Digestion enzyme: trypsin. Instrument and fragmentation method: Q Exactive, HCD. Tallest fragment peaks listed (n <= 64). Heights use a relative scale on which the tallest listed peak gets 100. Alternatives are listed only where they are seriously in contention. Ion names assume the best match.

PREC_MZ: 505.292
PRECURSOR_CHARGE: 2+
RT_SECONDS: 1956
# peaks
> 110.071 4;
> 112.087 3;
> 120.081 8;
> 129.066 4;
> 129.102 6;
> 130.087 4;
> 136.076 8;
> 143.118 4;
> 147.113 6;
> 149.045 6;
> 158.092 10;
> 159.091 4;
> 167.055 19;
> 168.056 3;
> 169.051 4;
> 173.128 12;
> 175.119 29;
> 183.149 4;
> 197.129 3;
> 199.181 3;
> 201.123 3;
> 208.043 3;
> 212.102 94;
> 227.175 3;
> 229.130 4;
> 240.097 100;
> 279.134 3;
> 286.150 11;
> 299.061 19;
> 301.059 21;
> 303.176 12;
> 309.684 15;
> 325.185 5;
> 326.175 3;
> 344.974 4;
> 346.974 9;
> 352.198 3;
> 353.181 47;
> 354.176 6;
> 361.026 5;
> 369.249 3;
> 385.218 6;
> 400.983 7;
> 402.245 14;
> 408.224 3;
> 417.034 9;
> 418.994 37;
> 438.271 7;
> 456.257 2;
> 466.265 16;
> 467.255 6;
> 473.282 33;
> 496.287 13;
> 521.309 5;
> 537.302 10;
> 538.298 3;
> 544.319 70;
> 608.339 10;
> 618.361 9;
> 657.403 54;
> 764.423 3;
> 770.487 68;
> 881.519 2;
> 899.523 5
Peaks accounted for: 175.119 (y1), 303.176 (y3), 402.245 (y4), 473.282 (y5), 544.319 (y6), 657.403 (y7), 770.487 (y8), 881.519 (y9), 240.097 (b2), 353.181 (b3), 466.265 (b4), 537.302 (b5), 608.339 (b6), 764.423 (b8), 158.092 (y1-NH3), 229.130 (y2-NH3), 286.150 (y3-NH3), 385.218 (y4-NH3), 456.257 (y5-NH3), 212.102 (a2), 325.185 (a3), 438.271 (a4), 496.287 (precursor-H2O 2+), 129.066 (internal GA), 199.181 (internal LL-CO), 227.175 (internal LL), 369.249 (internal LLAA), 112.087 (Imm-R-NH3)
Match: QE(-18.01)LLAAVGAR
Probability correct: 0.85
Chemical formula: C44H76N14O13
Calculated mass: 1008.5716 Da
Intensity explained: 70%
Observed mass: 1008.569 Da
Residues whose order the peaks leave open: none